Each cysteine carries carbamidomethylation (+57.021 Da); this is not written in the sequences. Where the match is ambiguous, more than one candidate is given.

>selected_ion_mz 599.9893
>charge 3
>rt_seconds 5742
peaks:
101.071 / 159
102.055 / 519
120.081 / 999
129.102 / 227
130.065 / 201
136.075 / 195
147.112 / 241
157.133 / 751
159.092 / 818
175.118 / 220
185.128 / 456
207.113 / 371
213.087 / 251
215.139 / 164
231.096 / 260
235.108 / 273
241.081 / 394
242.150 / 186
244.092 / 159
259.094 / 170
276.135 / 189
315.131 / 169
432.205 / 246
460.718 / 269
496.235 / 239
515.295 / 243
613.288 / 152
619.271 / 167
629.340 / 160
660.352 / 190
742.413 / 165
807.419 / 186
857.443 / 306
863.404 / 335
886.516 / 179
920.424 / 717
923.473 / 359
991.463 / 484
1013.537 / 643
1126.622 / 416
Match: LAGADMIIGVDINPDRK
Match probability: 0.99
Molecular formula: C77H132N22O25S | Error: +0.3 ppm | Matched intensity: 34% | Cleavages seen: 9 of 16 | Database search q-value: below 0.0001 | Measured neutral mass: 1796.946 Da
Identified fragments: 129.102 = y1-H2O | 147.112 = y1 | 157.133 = a2 | 185.128 = b2 | 242.150 = b3 | 244.092 = GAD internal | 315.131 = AGAD internal | 515.295 = y4 | 629.340 = y5 | 742.413 = y6 | 807.419 = y15++ | 857.443 = y7 | 1013.537 = y9 | 1126.622 = y10

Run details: The protein sample was treated with trypsin for digestion. The fragmentation method was HCD, and the measurements were made on Orbitrap Exploris 480.